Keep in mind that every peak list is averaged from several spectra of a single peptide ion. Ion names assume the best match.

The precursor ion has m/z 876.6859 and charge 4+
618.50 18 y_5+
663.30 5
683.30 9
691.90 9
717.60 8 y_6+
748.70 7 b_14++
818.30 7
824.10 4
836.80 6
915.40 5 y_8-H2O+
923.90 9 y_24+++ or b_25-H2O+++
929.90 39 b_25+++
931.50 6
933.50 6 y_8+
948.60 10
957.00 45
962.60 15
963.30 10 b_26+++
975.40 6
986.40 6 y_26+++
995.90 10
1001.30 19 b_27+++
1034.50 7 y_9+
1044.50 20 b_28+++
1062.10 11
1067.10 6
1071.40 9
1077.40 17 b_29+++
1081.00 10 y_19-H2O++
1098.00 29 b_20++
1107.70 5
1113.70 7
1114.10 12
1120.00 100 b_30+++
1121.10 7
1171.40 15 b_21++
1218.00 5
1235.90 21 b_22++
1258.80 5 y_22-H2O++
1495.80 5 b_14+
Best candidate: SPILHSTAYELLGLPHTYEAFETDTVDEVQK
Confidence: high, 99%
Modified residues: none; Theoretical neutral mass: 3502.7144 Da; Matched intensity: 65%; Bonds covered: 12 of 30; Protein: Pentafunctional AROM polypeptide (aro1, Q9P7R0); Residues: 1308-1338; Species: Schizosaccharomyces pombe; Order taken from the database: S1-H5, S6-L14, P15-A20, D24-T25

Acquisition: The sample was obtained from Schizosaccharomyces pombe. Precursors were fragmented using CID. Fragment tolerance: 0.5 m/z.